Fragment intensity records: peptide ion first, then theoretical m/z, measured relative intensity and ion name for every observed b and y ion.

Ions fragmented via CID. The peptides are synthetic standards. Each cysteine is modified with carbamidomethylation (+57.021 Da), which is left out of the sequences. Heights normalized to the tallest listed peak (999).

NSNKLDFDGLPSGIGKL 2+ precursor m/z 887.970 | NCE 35
316.125	20	b3
317.218	80	y3
430.302	30	y4
444.220	30	b4
487.324	60	y5
552.308	20	y11^2
557.304	130	b5
574.356	40	y6
666.364	20	y13^2
671.409	999	y7
672.331	599	b6
673.323	150	b13^2
729.865	40	b14^2
730.411	120	y14^2
758.376	50	b15^2
784.493	90	y8
787.433	140	y15^2
819.400	110	b7
822.423	120	b16^2
830.949	90	y16^2
841.514	639	y9
934.427	380	b8
956.541	120	y10
991.448	70	b9
1103.609	350	y11
1104.532	689	b10
1201.585	50	b11
1218.636	270	y12
1288.617	50	b12
1331.721	210	y13
1345.638	30	b13
1458.722	190	b14
1459.816	130	y14
1515.744	30	b15

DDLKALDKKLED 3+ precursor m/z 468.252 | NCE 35
231.061	203	b2
263.087	31	y2
316.684	765	y5^2
344.145	31	b3
374.198	125	y6^2
376.171	47	y3
386.198	140	b7^2
450.245	125	b8^2
472.240	31	b4
504.266	172	y4
514.293	62	b9^2
530.306	453	y9^2
543.277	94	b5
570.835	187	b10^2
586.848	999	y10^2
632.361	140	y5
635.356	608	b11^2
644.361	265	y11^2
656.361	78	b6
747.388	125	y6
771.388	265	b7
860.472	31	y7
931.509	62	y8

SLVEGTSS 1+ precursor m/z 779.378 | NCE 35
300.192	83	b3
351.151	50	y4
429.234	250	b4
480.194	716	y5
486.256	133	b5
579.262	433	y6
587.304	999	b6
674.336	816	b7
692.346	17	y7

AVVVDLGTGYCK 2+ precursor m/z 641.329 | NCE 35
270.181	310	b3
307.143	160	y2
369.250	160	b4
399.694	30	y7^2
457.208	10	y8^2
470.207	300	y3
484.277	190	b5
506.742	40	y9^2
527.228	430	y4
556.276	789	y10^2
597.361	569	b6
605.810	20	y11^2
628.276	310	y5
654.382	110	b7
685.297	999	y6
755.430	260	b8
798.381	350	y7
812.451	130	b9
913.408	919	y8
975.515	160	b10
1012.477	669	y9
1111.545	420	y10
1135.545	170	b11